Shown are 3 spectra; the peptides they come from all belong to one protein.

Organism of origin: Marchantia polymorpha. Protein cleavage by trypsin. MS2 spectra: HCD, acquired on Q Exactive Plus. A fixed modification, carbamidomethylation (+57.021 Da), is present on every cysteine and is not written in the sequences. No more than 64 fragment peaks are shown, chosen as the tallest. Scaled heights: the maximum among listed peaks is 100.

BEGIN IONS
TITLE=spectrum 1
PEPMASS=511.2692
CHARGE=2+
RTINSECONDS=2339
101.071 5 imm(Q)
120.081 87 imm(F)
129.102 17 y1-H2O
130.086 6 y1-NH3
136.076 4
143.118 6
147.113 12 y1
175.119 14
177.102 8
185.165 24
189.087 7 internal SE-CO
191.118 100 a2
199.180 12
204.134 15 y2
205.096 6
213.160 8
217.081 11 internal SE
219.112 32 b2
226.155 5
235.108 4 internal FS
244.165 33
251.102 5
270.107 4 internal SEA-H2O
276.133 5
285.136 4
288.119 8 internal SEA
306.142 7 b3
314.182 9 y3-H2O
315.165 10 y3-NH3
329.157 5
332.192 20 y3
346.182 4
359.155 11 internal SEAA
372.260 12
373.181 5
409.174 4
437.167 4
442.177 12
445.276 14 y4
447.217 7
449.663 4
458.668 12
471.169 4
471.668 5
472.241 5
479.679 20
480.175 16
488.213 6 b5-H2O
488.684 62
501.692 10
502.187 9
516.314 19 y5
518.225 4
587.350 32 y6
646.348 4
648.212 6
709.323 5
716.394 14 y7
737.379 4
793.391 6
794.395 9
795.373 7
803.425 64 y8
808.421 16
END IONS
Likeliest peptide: AFSEAAIQGK - 99%

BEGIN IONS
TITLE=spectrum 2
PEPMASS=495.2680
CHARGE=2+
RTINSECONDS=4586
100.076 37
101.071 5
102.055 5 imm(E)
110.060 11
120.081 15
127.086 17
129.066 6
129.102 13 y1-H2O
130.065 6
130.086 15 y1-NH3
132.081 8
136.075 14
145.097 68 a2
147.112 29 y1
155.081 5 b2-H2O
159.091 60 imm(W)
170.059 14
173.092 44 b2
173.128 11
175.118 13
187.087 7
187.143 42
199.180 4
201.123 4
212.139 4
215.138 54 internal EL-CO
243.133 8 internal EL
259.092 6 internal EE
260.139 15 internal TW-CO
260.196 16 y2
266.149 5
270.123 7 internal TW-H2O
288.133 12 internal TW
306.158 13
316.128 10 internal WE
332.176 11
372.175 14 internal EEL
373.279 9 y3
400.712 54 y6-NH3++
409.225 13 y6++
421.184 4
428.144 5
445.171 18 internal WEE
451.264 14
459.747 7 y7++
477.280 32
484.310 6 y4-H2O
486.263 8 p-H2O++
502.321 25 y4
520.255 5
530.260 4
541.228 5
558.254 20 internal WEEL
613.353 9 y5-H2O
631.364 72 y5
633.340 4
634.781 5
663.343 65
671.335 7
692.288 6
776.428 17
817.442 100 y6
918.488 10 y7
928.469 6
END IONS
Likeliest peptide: ATWEELIK - 99%

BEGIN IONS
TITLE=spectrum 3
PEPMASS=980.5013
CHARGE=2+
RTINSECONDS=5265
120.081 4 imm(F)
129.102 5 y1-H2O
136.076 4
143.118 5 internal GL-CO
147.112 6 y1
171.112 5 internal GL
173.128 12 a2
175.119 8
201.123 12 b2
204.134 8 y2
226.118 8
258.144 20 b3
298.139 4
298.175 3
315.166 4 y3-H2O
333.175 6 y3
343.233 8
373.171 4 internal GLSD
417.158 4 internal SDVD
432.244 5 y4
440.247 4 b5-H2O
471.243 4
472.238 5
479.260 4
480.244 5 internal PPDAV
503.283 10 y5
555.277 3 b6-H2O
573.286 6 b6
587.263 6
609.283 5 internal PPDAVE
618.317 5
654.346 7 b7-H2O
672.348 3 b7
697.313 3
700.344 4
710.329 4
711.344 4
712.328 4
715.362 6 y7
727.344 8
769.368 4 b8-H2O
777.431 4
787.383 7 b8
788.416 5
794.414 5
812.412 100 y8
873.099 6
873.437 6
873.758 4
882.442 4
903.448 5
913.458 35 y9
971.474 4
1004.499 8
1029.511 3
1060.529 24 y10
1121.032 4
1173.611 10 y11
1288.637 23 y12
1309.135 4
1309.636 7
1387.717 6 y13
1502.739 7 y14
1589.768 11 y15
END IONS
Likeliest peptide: TVGLSDVDLFTPPDAVEGK - 99%

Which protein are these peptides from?
LysM domain-containing protein (AXG93_4139s1040, A0A176VRA9).

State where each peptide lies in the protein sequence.
AFSEAAIQGK (75-84), TVGLSDVDLFTPPDAVEGK (104-122), ATWEELIK (513-520).

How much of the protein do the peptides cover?
They account for 37 of the protein's 541 residues (7%).